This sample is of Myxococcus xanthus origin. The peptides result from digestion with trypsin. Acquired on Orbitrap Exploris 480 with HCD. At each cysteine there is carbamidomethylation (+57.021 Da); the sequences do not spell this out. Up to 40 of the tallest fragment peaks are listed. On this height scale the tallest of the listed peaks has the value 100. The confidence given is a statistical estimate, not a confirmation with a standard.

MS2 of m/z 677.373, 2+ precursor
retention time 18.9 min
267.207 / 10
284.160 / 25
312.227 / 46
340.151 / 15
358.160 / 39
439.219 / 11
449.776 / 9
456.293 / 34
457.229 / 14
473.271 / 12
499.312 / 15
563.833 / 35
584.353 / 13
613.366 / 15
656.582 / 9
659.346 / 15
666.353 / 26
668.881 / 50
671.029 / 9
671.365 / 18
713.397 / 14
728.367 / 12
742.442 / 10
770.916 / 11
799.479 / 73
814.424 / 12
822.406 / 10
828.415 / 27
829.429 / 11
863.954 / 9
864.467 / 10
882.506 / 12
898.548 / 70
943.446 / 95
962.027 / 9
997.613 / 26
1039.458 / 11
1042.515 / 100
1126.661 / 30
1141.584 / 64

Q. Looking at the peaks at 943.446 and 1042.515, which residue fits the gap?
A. The interval measures 99.069 and matches valine (V), residue mass 99.068.

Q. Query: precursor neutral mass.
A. The value is 1352.731 Da, the product of (m/z − 1.00728) and 2.

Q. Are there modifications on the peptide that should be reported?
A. No modifications to list.

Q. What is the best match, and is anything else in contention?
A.
1. VLVVDDEQPIAR (confident, 99%)

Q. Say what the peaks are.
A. {"312.227": "b3", "456.293": "y4", "584.353": "y5", "713.397": "y6", "828.415": "y7", "943.446": "y8", "1042.515": "y9", "1141.584": "y10"}

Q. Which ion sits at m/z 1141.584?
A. The ion at m/z 1141.584 is y10, corresponding to the last 10 residues (VVDDEQPIAR), charge 1+.